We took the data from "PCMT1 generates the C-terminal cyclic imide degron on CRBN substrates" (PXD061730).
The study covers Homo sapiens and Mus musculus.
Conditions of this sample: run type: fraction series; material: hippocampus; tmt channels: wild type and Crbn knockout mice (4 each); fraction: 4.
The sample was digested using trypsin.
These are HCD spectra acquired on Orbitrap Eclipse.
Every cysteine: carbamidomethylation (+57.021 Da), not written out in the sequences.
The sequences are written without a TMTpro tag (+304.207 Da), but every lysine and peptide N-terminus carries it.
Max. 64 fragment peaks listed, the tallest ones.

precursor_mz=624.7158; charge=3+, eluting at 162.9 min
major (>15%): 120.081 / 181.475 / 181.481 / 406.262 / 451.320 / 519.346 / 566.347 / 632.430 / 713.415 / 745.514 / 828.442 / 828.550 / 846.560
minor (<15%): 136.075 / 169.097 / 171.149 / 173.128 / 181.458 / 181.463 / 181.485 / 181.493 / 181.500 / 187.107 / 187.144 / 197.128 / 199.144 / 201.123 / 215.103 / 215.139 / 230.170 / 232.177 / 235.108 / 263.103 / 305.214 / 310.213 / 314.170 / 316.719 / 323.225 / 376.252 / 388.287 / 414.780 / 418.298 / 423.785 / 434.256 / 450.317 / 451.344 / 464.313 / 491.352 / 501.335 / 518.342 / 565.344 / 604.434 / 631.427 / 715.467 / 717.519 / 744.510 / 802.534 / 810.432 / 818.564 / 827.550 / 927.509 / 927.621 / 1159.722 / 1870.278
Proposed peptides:
  TLLLTVVDFDK (confidence 99%)
Mods: only the fixed ones | Elemental formula: C75[13C]14H148N14[15N]4O24 | Theoretical neutral mass: 1871.1265 Da | Precursor error: -0.5 ppm | Explained intensity: 73% | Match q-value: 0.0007 | Neutral mass: 1871.126 Da | Order not shown by the fragments: none
Interpreted peaks:
451.320 y1
566.347 y2
713.415 y3
828.442 y4
927.509 y5
406.262 b1
519.346 b2
632.430 b3
745.514 b4
846.560 b5
1159.722 b8
810.432 y4-H2O
501.335 b2-H2O
828.550 b5-H2O
927.621 b6-H2O
491.352 a2
604.434 a3
717.519 a4
818.564 a5
171.149 internal VV-CO
173.128 internal TV-CO
187.107 internal VD-CO
187.144 internal LT-CO
197.128 internal LT-H2O
199.144 internal VV
201.123 internal TV
215.103 internal VD
215.139 internal LT
235.108 internal DF-CO
263.103 internal DF
314.170 internal VVD
120.081 imm(F)
305.214 intact tag